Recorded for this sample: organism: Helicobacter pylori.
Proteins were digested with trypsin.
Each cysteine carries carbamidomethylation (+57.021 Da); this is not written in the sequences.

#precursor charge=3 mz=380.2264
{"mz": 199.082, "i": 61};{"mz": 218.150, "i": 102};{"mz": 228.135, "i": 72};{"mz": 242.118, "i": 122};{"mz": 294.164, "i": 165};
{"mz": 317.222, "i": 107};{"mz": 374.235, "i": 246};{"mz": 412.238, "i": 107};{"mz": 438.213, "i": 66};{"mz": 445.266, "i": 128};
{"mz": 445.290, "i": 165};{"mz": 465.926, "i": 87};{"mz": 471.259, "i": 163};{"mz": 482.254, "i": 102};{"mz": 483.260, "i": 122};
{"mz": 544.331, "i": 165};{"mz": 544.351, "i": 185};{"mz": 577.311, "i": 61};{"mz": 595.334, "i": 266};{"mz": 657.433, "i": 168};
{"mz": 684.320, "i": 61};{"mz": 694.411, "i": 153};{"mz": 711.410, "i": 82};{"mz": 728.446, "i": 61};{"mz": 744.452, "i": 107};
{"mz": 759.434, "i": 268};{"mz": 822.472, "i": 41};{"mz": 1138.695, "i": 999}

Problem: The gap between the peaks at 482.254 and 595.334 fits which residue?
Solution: The separation is 113.080, consistent with leucine or isoleucine (L/I) at residue mass 113.084.

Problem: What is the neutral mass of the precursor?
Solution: 1137.657 Da = 3 × (m/z − 1.00728).

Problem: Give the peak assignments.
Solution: 218.150 [y2], 294.164 [b2], 317.222 [y3], 374.235 [prec-H2O(3+)], 482.254 [b4], 544.351 [y5], 577.311 [b5-H2O], 595.334 [b5], 657.433 [y6], 694.411 [b6], 744.452 [y7], 822.472 [b7]

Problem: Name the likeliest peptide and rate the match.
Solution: RHTSLVQVAK
Assignment confidence: 0.99

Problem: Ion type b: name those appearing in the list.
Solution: b2, b4, b5, b6 and b7.

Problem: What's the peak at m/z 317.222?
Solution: The ion y3 gives the peak at m/z 317.222; it corresponds to the last 3 residues (VAK), charge 1+.

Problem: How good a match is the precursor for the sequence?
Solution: The computed m/z is 380.2279; the error is therefore -3.9 ppm.